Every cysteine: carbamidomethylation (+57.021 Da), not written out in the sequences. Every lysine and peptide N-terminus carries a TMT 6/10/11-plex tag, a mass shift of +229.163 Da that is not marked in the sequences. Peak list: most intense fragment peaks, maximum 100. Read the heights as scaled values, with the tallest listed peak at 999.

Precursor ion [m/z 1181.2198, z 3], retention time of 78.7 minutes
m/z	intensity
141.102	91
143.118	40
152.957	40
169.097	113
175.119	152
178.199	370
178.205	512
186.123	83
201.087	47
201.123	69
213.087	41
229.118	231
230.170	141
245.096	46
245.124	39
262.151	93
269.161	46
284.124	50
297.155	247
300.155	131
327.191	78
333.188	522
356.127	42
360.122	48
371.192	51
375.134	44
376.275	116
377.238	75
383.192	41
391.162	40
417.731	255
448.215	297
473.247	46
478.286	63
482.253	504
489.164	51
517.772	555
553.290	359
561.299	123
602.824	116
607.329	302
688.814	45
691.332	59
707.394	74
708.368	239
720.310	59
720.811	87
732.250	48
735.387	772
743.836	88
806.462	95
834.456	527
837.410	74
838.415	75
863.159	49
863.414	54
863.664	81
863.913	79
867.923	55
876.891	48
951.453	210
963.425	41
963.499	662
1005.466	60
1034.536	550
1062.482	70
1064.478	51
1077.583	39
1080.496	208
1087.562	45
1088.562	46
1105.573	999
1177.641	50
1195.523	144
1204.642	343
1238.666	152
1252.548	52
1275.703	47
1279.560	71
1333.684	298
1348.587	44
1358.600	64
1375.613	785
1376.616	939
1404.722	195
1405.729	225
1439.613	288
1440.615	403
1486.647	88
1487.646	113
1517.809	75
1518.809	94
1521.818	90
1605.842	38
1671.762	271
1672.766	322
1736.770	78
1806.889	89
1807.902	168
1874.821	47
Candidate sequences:
* FTEQVEAAVEALSSDPAQPM(+15.99)DENEFIDASR	secure
Modified residues: oxidation on M20; Elemental formula: C148[13C]4H234N37[15N]O57S; Cleavages seen: 24 of 29; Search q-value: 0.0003; From protein: Catenin alpha-1 (Ctnna1, P26231); Residues: 587-616; Species: Mus musculus
Fragment matches:
m/z 141.10: int. PA-CO
m/z 169.10: int. PA
m/z 175.12: y1
m/z 201.09: int. EA
m/z 201.12: int. LS
m/z 213.09: int. DP
m/z 229.12: int. VE
m/z 230.17: cleaved tag
m/z 245.10: int. PM(+15.99)
m/z 245.12: y2-NH3
m/z 262.15: y2
m/z 284.12: int. DPA
m/z 297.16: int. PAQ
m/z 300.16: int. VEA
m/z 333.19: y3
m/z 360.12: int. PM(+15.99)D
m/z 371.19: int. VEAA
m/z 377.24: b1
m/z 391.16: int. NEF
m/z 448.22: y4
m/z 478.29: b2
m/z 489.16: int. PM(+15.99)DE
m/z 561.30: y5
m/z 607.33: b3
m/z 707.39: a4
m/z 708.37: y6
m/z 720.31: y12++
m/z 720.81: y12++ M+1
m/z 732.25: int. PM(+15.99)DENE
m/z 735.39: b4
m/z 806.46: a5
m/z 834.46: b5
m/z 837.41: y7
m/z 838.42: y7 M+1
m/z 951.45: y8
m/z 963.50: b6
m/z 1034.54: b7
m/z 1062.48: y9-H2O
m/z 1077.58: a8
m/z 1080.50: y9
m/z 1087.56: b8-H2O
m/z 1088.56: b8-H2O M+1
m/z 1105.57: b8
m/z 1195.52: y10
m/z 1204.64: b9
m/z 1333.68: b10
m/z 1375.61: y12-CH4SO
m/z 1376.62: y12-CH4SO M+1
m/z 1404.72: b11
m/z 1405.73: b11 M+1
m/z 1439.61: y12
m/z 1440.62: y12 M+1
m/z 1517.81: b12
m/z 1518.81: b12 M+1
m/z 1671.76: y15-CH4SO
m/z 1672.77: y15-CH4SO M+1
m/z 1806.89: b15
m/z 1807.90: b15 M+1

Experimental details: Sample: Mus musculus. Experimental condition: run type: fraction series; material: liver; genotype: Hlcs floxed; time: 24 h fasted; tmt mix: eGFP-injected control and iCre-injected Hlcs liver knockout; fraction: 15. The peptides result from digestion with trypsin. For these measurements the instrument was Orbitrap Fusion Lumos and fragmentation was done by HCD.